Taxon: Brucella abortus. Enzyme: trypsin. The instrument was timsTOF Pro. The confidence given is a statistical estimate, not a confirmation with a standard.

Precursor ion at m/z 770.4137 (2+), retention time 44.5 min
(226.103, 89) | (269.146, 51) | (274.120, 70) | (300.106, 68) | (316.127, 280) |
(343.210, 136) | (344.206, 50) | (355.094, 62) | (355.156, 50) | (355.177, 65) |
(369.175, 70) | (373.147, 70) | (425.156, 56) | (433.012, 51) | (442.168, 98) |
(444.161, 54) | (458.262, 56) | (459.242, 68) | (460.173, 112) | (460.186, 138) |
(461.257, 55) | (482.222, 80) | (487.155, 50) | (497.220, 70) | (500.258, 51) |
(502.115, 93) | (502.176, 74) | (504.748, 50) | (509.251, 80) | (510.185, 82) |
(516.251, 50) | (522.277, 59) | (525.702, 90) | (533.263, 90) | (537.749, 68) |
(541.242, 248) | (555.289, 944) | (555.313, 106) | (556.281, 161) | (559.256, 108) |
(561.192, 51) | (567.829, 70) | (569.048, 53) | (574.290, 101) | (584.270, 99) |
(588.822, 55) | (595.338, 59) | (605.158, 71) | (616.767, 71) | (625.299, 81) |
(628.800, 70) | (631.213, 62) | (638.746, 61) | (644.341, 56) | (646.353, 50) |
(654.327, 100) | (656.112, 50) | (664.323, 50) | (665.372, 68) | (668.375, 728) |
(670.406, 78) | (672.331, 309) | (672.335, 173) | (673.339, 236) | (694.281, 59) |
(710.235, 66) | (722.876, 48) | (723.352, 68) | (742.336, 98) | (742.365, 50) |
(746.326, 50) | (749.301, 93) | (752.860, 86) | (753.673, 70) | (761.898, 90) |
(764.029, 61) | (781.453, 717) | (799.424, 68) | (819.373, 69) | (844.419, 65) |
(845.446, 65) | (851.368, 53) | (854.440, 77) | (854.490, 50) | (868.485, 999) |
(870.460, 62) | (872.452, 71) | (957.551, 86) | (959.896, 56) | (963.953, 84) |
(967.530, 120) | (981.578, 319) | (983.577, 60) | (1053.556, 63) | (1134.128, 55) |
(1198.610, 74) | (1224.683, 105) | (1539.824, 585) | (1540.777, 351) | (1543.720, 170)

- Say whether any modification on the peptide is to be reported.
  No.

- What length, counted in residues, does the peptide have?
  Residue count: 14.

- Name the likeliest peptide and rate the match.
  WEGSVISLLPDPAR, 99%

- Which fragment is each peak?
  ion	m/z
b2	316.127
y3	343.210
b3	373.147
b4-H2O	442.168
b4	460.186
b5-H2O	541.242
y5	555.289
b5	559.256
a6	644.341
b6-H2O	654.327
y6	668.375
b6	672.335
precursor-NH3(2+)	761.898
y7	781.453
b8-H2O	854.440
y8	868.485
b8	872.452
b9-H2O	967.530
y9	981.578
y12	1224.683
precursor	1539.824

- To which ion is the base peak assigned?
  m/z 868.485 corresponds to y8, i.e. the last 8 residues (SLLPDPAR), charge 1+.

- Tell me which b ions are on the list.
  b2, b3, b4, b5, b6 and b8.

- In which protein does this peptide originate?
  Proline iminopeptidase (pip, Q57F44), residues 202 to 215.